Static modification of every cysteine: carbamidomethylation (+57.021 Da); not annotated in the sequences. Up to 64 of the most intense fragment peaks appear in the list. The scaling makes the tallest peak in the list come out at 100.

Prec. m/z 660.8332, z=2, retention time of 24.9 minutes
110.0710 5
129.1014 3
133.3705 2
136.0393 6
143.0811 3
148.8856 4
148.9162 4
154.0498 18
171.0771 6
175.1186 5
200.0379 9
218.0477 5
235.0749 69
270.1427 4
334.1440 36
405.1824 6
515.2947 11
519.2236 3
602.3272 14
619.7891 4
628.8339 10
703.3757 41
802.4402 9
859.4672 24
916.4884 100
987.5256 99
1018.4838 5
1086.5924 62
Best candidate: SM(ox)VAGGVTSGPSVR
Certainty: 99%
Modified residues: oxidation on M2
Formula: C53H93N17O20S
Calculated monoisotopic mass: 1319.6503 Da
Error: +1.1 ppm
Share of listed intensity explained: 87%
Species: Toxoplasma gondii
Precursor neutral mass: 1319.652 Da
Order not shown by the fragments: S1-M2, G10-V13
Annotated peaks: 171.0771 (b2-CH4SO+), 175.1186 (y1+), 235.0749 (b2+), 334.1440 (b3+), 405.1824 (b4+), 515.2947 (y5+), 519.2236 (b6+), 602.3272 (y6+), 628.8339 (precursor-CH4SO++), 703.3757 (y7+), 802.4402 (y8+), 859.4672 (y9+), 916.4884 (y10+), 987.5256 (y11+), 1086.5924 (y12+)

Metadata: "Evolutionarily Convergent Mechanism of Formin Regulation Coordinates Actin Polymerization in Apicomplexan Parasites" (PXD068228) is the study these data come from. The material is from Toxoplasma gondii ME49. Peptides were generated by digestion with trypsin. Tandem mass spectra were obtained on Orbitrap Eclipse.